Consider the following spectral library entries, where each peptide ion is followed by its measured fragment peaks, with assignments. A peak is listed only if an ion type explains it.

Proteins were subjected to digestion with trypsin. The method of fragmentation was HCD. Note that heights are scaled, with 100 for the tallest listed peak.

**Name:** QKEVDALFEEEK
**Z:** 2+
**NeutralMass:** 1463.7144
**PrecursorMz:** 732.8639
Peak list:
120.081=5 (imm F)
129.102=38 (y1-H2O)
130.086=8 (y1-NH3)
147.112=21 (y1)
239.150=36 (b2-H2O)
240.134=29 (b2-NH3)
276.156=10 (y2)
369.177=20 (b3-NH3)
386.201=12 (b3)
468.244=11 (b4-NH3)
516.234=7 (y4-H2O)
534.238=12 (y4)
583.279=9 (b5-NH3)
668.843=13 (y11^2)
681.311=20 (y5)
723.860=89 (parent-H2O^2)
724.357=100 (parent-NH3^2)
794.394=18 (y6)
865.428=28 (y7)
980.456=57 (y8)
1079.526=41 (y9)
1208.564=48 (y10)
//
Chance of being right: 0.99

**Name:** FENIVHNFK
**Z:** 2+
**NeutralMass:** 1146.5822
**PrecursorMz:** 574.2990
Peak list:
84.081=12 (imm K-NH3)
86.096=59 (imm L/I)
120.081=62 (imm F)
129.102=86 (y1-H2O)
130.086=26 (y1-NH3)
147.113=100 (y1)
249.124=69 (a2)
277.121=46 (b2)
294.180=25 (y2)
408.222=37 (y3)
545.280=54 (y4)
565.790=25 (parent-NH3^2)
644.345=53 (y5)
871.471=49 (y7)
//
Chance of being right: 0.99